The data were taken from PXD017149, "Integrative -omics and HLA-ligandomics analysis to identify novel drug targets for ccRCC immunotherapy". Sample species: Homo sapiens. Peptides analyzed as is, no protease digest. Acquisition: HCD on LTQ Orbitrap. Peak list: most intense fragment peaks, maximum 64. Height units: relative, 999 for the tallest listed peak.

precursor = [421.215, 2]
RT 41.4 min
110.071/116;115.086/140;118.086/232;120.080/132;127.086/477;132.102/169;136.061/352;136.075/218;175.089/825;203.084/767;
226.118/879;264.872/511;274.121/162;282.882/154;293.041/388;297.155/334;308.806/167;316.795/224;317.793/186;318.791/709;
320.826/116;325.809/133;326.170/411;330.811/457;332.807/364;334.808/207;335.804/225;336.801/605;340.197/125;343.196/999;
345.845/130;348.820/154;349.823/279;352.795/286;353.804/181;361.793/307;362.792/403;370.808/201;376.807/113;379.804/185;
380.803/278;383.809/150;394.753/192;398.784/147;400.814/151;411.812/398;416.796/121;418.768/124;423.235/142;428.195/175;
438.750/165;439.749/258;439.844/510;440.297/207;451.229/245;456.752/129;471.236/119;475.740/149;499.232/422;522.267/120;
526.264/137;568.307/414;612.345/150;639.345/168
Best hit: AMAPGAPQV - almost certain
Elemental formula: C36H60N10O11S
Matched intensity: 34%
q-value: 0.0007
From protein: Basement membrane-specific heparan sulfate proteoglycan core protein (HSPG2, P98160)
Position in protein: 3206-3214
Taxon: Homo sapiens
Residues the ladder does not order: A1-M2, P4-G5, P7-Q8
Peak identities: 118.086: y(1); 175.089: a(2); 203.084: b(2); 226.118: int(APG); 274.121: b(3); 297.155: int(APQ); 326.170: y(3)-NH3; 343.196: y(3); 428.195: b(5); 451.229: int(PGAPQ); 471.236: a(6); 499.232: b(6); 568.307: y(6); 639.345: y(7)